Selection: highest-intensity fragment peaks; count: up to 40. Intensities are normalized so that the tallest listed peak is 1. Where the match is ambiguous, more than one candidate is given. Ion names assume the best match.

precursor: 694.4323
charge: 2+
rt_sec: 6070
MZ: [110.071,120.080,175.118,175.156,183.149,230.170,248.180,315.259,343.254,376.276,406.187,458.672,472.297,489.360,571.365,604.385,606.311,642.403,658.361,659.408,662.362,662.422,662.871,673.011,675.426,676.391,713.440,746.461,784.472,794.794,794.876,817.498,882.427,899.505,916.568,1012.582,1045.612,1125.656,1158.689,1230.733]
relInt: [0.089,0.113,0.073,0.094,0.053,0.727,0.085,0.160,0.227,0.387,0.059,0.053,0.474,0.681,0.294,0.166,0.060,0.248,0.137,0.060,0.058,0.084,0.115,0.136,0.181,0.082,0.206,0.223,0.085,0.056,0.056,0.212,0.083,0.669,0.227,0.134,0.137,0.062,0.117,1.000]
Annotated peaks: y1 = 376.276; y2 = 489.360; y3 = 604.385; y4 = 675.426; y5 = 746.461; y6 = 817.498; y7 = 916.568; y8 = 1045.612; b1 = 343.254; b2 = 472.297; b3 = 571.365; b4 = 642.403; b5 = 713.440; b6 = 784.472; b7 = 899.505; b8 = 1012.582; a1 = 315.259; tag ion = 230.170
Potential peptides:
  (tmt)-LEVAAADIK(tmt), confident, 99%
PTMs: a TMT 6/10/11-plex tag on the N-terminus and a TMT 6/10/11-plex tag on K9
Chemical formula: C57[13C]8H112N12[15N]2O18
Precursor error: +0.9 ppm
Neutral mass: 1386.850 Da
Stretches of unproven order: none

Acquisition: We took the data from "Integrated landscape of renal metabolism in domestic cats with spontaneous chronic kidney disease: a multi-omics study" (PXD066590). Organism(s): Felis catus. Sample conditions: material: kidney cortex. Enzymatic digestion was performed using trypsin. MS/MS acquired on Orbitrap Fusion Lumos.